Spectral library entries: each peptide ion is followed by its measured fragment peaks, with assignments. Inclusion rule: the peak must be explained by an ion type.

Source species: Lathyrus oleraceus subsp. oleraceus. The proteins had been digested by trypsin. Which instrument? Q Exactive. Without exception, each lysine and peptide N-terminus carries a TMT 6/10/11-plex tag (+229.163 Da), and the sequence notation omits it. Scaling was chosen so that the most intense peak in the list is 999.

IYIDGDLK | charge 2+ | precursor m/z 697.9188
136.076; 118 = imm(Y)
230.170; 999 = whole tag
315.259; 296 = a1
343.254; 332 = b1
376.275; 180 = y1
478.324; 48 = a2
489.360; 320 = y2
506.318; 221 = b2
591.406; 35 = a3
619.402; 51 = b3
661.408; 189 = y4
734.430; 181 = b4
776.435; 89 = y5
889.520; 34 = y6
906.475; 168 = b6
1052.582; 129 = y7
Estimated confidence: secure, 99%

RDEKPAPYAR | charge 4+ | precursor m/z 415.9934
136.076; 97 = imm(Y)
158.092; 103 = y1-NH3
175.119; 562 = y1
230.170; 999 = whole tag
484.272; 100 = b2-NH3
501.297; 173 = b2
506.272; 247 = y4
602.337; 160 = internal-DEK
630.338; 194 = b3
674.362; 196 = y6
970.572; 236 = b4-NH3
1127.692; 331 = a6
1155.690; 217 = b6
Estimated confidence: secure, 99%

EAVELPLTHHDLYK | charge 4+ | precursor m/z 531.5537
110.072; 364 = imm(H)
183.149; 133 = internal-LP-CO
211.144; 69 = internal-LP
230.170; 387 = whole tag
239.114; 127 = internal-TH
253.093; 138 = internal-HD
275.125; 82 = internal-HH
331.218; 85 = a1
359.213; 331 = b1
376.275; 416 = y1
402.255; 125 = a2
430.250; 815 = b2
501.323; 195 = a3
529.318; 718 = b3
539.339; 332 = y2
630.366; 225 = a4
652.423; 371 = y3
658.360; 999 = b4
767.450; 491 = y4
771.445; 86 = b5
904.508; 553 = y5
1041.565; 127 = y6
1352.753; 105 = y9
Estimated confidence: secure, 99%

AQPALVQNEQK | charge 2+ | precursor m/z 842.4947
230.170; 999 = whole tag
273.212; 253 = a1
282.181; 78 = internal-PAL
301.207; 536 = b1
376.275; 221 = y1
401.270; 183 = a2
429.266; 506 = b2
487.307; 75 = y2-NH3
504.334; 139 = y2
569.361; 87 = a4
597.357; 244 = b4
615.365; 67 = y3-H2O
633.379; 70 = y3
682.444; 102 = a5
683.386; 42 = y10-H2O^2
710.440; 263 = b5
747.419; 90 = y4
809.508; 114 = b6
875.481; 89 = y5
937.566; 74 = b7
974.548; 95 = y6
1255.721; 108 = y9
Estimated confidence: secure, 99%

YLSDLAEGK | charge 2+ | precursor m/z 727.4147
136.076; 80 = imm(Y)
230.170; 999 = whole tag
365.238; 96 = a1
376.275; 183 = y1
393.233; 217 = b1
433.297; 128 = y2
478.322; 35 = a2
506.318; 59 = b2
562.341; 52 = y3
593.350; 35 = b3
633.378; 67 = y4
708.376; 281 = b4
746.459; 116 = y5
821.461; 53 = b5
892.496; 50 = b6
948.522; 34 = y7
1061.602; 38 = y8
Estimated confidence: probable, 90%